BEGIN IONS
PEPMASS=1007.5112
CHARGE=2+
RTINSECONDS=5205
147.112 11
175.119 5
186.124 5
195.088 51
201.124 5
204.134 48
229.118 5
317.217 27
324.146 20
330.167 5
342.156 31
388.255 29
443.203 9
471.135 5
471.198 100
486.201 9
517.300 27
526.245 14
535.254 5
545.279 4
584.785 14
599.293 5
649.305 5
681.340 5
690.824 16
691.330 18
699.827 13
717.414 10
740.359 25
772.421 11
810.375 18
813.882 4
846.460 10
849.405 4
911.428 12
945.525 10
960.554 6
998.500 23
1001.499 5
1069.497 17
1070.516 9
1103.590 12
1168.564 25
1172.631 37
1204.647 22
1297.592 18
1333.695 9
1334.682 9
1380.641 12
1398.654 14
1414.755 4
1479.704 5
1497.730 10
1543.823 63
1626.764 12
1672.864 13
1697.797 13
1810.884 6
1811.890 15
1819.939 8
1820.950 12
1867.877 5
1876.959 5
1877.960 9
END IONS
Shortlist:
  HGFEPLETSAVETVEALGK: confident, 99%
Modifications: none
Precursor error: +1.2 ppm
Explained intensity: 88%
Backbone bonds with an ion: 16 of 18
From protein: Histidine--tRNA ligase (hisS, A1B3C5)
Residues: 44-62
Order not shown by the fragments: P5-L6, S9-A10
Annotated peaks: 147.112: y1 | 204.134: y2 | 317.217: y3 | 388.255: y4 | 517.300: y5 | 717.414: y7 | 846.460: y8 | 945.525: y9 | 1103.590: y11 | 1204.647: y12 | 1333.695: y13 | 1543.823: y15 | 772.421: y15²⁺ | 1672.864: y16 | 1819.939: y17 | 1876.959: y18 | 195.088: b2 | 342.156: b3 | 471.198: b4 | 681.340: b6 | 810.375: b7 | 911.428: b8 | 1069.497: b10 | 535.254: b10²⁺ | 1168.564: b11 | 584.785: b11²⁺ | 1297.592: b12 | 649.305: b12²⁺ | 1398.654: b13 | 699.827: b13²⁺ | 1497.730: b14 | 1626.764: b15 | 813.882: b15²⁺ | 1697.797: b16 | 849.405: b16²⁺ | 1810.884: b17 | 186.124: y2-H2O | 324.146: b3-H2O | 526.245: b10-H2O²⁺ | 1380.641: b13-H2O | 690.824: b13-H2O²⁺ | 1479.704: b14-H2O | 740.359: b14-H2O²⁺ | 443.203: a4 | 998.500: prec-H2O²⁺ | 201.124: int TV | 229.118: int VE | 330.167: int VET | 691.330: b13-H2O²⁺ isotope | 1820.950: y17 isotope | 1877.960: y18 isotope

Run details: The biological material was derived from Paracoccus denitrificans SD1. Recorded for this sample: material: cells. The protease used was trypsin. The measurements used Orbitrap Exploris 480 as the mass spectrometer and HCD for fragmentation.